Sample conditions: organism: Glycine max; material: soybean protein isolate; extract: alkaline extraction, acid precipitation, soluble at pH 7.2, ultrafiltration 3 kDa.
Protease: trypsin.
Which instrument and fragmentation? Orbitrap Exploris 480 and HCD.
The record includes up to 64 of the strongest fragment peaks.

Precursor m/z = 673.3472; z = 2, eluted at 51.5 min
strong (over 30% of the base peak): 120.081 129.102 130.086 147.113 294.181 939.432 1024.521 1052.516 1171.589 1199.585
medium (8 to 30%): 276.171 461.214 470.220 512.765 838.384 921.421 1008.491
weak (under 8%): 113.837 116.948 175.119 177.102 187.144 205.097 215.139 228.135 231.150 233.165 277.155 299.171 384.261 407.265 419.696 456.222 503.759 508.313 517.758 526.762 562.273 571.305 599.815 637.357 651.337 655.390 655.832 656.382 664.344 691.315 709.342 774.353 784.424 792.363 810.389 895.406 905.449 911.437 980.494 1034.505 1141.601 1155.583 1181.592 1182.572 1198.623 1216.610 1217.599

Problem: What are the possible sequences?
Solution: FGSNRFETLFK - confident, 99%

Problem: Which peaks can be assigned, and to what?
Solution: imm(F) = 120.081; y1-18 = 129.102; y1-17 = 130.086; y1 = 147.113; a2 = 177.102; int(TL-28) = 187.144; b2 = 205.097; int(TL) = 215.139; y2-18 = 276.171; y2-17 = 277.155; y2 = 294.181; y3 = 407.265; b7^2 = 419.696; b8-18^2 = 461.214; b8^2 = 470.220; y4 = 508.313; b9-18^2 = 517.758; b9^2 = 526.762; b5 = 562.273; y9^2 = 571.305; y10^2 = 599.815; y5 = 637.357; precursor-18^2 = 664.344; b6 = 709.342; y6 = 784.424; a7 = 810.389; b7 = 838.384; a8 = 911.437; b8-18 = 921.421; b8 = 939.432; a9 = 1024.521; b9-18 = 1034.505; b9 = 1052.516; y9 = 1141.601; a10 = 1171.589; y10 = 1198.623; b10 = 1199.585

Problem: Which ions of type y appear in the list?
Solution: y1, y2, y3, y4, y5, y6, y9 and y10.